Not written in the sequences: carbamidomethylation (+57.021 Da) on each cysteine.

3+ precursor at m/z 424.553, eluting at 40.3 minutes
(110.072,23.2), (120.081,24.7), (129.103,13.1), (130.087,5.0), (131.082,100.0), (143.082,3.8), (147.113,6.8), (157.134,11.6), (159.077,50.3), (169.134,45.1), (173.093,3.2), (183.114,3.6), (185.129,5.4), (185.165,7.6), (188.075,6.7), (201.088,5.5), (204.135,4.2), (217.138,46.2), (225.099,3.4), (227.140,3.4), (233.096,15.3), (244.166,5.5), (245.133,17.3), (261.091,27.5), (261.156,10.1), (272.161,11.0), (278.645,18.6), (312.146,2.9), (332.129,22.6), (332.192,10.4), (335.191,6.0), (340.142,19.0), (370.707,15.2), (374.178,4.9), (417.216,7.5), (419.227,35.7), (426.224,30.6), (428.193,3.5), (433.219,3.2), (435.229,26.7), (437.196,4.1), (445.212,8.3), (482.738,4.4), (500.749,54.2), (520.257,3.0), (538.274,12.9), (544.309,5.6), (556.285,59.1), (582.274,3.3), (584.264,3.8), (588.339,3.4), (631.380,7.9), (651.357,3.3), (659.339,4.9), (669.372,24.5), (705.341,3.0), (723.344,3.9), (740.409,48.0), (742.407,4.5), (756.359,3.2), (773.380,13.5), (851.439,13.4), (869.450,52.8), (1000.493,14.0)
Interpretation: SALMEAIHSAGGK, almost certain, 99%
Calculated monoisotopic mass: 1270.6340 Da | Intensity explained: 81% | Order taken from the database: S1-A2
Ion assignments:
147.113  y1
204.135  y2
261.156  y3
131.082  y3²⁺
332.192  y4
419.227  y5
556.285  y6
278.645  y6²⁺
669.372  y7
335.191  y7²⁺
740.409  y8
370.707  y8²⁺
869.450  y9
435.229  y9²⁺
1000.493  y10
500.749  y10²⁺
159.077  b2
272.161  b3
129.103  y1-H2O
130.087  y1-NH3
538.274  y6-H2O
651.357  y7-H2O
851.439  y9-H2O
426.224  y9-H2O²⁺
244.166  a3
157.134  internal AL-CO
173.093  internal EA-CO
185.129  internal AL
201.088  internal EA
217.138  internal LM-CO
225.099  internal HS
233.096  internal ME-CO
245.133  internal LM
261.091  internal ME
332.129  internal MEA
374.178  internal LME
445.212  internal ALME
110.072  immonium H

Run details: The sample was obtained from Homo sapiens. These are HCD spectra.